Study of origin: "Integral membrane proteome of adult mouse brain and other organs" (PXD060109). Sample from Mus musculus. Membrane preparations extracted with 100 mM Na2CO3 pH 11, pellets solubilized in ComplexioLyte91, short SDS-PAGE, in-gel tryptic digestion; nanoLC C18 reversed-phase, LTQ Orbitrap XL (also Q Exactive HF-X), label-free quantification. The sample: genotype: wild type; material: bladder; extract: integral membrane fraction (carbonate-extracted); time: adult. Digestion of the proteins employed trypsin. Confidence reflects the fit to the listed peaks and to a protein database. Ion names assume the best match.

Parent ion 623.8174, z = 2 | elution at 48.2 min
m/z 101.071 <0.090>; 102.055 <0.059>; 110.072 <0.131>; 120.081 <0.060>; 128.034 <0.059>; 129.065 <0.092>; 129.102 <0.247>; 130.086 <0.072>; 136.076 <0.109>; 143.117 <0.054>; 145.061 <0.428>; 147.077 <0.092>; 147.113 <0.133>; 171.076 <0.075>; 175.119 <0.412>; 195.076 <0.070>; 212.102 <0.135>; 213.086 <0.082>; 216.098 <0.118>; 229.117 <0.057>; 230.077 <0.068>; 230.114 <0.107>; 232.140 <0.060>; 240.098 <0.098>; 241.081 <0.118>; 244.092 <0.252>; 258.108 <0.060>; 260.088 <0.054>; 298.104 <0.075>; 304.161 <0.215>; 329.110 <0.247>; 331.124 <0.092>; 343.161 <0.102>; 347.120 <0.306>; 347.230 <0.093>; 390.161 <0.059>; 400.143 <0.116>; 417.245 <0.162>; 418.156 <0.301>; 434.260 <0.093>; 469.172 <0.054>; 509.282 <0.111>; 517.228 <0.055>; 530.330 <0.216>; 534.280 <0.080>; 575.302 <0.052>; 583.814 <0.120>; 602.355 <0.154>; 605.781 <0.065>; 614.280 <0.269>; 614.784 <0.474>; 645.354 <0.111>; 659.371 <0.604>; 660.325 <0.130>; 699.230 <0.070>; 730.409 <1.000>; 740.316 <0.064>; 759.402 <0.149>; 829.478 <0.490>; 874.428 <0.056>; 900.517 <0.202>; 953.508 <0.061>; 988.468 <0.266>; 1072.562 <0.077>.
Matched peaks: 730.409 -> y8+, 659.371 -> y7+, 829.478 -> y9+, 347.120 -> b3+, 418.156 -> b4+, 129.102 -> y1-H2O+, 329.110 -> b3-H2O+, 900.517 -> y10+, 602.355 -> y6+, 147.113 -> y1+, 400.143 -> b4-H2O+, 343.161 -> internal D(cam)AV, 434.260 -> y4+, 347.230 -> y3+, 147.077 -> a2+, 331.124 -> internal SD(cam)A, 1072.562 -> y11+, 130.086 -> y1-NH3+, 390.161 -> a4+, 517.228 -> b5+
Assignment: SSD(cam)AVAGPASSLK
ID confidence: 0.80
Lower-ranked matches: (cam)-SSDAVAGPASSLK - 0.05
Protein's organism: Mus musculus; Neutral mass: 1245.620 Da